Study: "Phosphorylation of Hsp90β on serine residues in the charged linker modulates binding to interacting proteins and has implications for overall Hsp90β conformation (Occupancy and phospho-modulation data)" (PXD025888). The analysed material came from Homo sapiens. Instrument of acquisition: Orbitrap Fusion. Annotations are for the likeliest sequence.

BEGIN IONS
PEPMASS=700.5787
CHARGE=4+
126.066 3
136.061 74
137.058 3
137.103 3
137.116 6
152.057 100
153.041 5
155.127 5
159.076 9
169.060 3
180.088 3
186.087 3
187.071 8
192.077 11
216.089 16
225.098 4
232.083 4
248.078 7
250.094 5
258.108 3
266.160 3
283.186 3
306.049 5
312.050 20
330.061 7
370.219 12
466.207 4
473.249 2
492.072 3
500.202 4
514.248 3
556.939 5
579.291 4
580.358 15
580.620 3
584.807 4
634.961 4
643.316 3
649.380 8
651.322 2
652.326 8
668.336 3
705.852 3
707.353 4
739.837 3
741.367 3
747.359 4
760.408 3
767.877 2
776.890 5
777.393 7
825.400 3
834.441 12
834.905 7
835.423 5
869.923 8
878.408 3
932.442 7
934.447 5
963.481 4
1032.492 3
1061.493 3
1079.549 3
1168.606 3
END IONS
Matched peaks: 155.127 = y1+, 283.186 = y2+, 370.219 = y3+, 580.358 = y5+, 747.359 = y6+, 932.442 = y8+, 1061.493 = y9+, 187.071 = b2+, 258.108 = b3+, 466.207 = b5+, 579.291 = b6+, 707.353 = b7+, 1032.492 = b10+, 1168.606 = b11+, 584.807 = b11++, 776.890 = b15++, 869.923 = b17++, 934.447 = b18++, 137.116 = y1-H2O+, 266.160 = y2-NH3+, 649.380 = y6-H3PO4+, 835.423 = y16-H3PO4++, 169.060 = b2-H2O+, 878.408 = b9-NH3+, 668.336 = b13-NH3++, 767.877 = b15-H2O++, 825.400 = b16-H2O++, 159.076 = a2+, 500.202 = PSAED internal, 777.393 = b15++ iso1
ID: DAAAHLQTSHK[Label:13C(6)15N(2)]PSAEDAEGQS[Phospho]PLSQK[Label:13C(6)15N(2)]
Confidence: 99%
Next best: n/a
Modified residues: a heavy SILAC label on K11, phosphorylation on S21 and a heavy SILAC label on K26
Molecular formula: C100[13C]12H180N31[15N]4O46P
Error: +0.5 ppm
Explained intensity: 31%
Bond coverage: 15 of 25
Observed mass: 2798.286 Da
Order not shown by the fragments: D1-A2, A4-H5, T8-H10, P12-E15, D16-A17, G19-Q20, P22-L23